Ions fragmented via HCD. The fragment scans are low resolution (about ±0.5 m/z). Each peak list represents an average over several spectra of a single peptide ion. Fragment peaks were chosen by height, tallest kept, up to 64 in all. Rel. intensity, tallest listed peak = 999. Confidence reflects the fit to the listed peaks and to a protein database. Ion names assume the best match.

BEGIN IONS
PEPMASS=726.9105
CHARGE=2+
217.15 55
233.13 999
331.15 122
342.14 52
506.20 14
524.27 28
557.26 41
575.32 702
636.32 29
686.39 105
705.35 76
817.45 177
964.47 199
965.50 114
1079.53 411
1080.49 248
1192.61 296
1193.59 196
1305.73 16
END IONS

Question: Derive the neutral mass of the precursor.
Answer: The calculation (m/z − 1.00728) × 2 returns 1451.806 Da.

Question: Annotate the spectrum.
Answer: y3 = 331.15; y5 = 575.32; y7 = 817.45; y8 = 964.47; y9 = 1079.53; y10 = 1192.61; y11 = 1305.73; b5 = 636.32; y5-H2O = 557.26; y6-H2O = 686.39; a2 = 233.13; y8 isotope = 965.50; y9 isotope = 1080.49

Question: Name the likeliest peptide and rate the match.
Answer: FLIDFLEPFALK
Probability correct: 0.99

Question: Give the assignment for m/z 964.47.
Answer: What appears at m/z 964.47 is y8, namely the last 8 residues (FLEPFALK), charge 1+.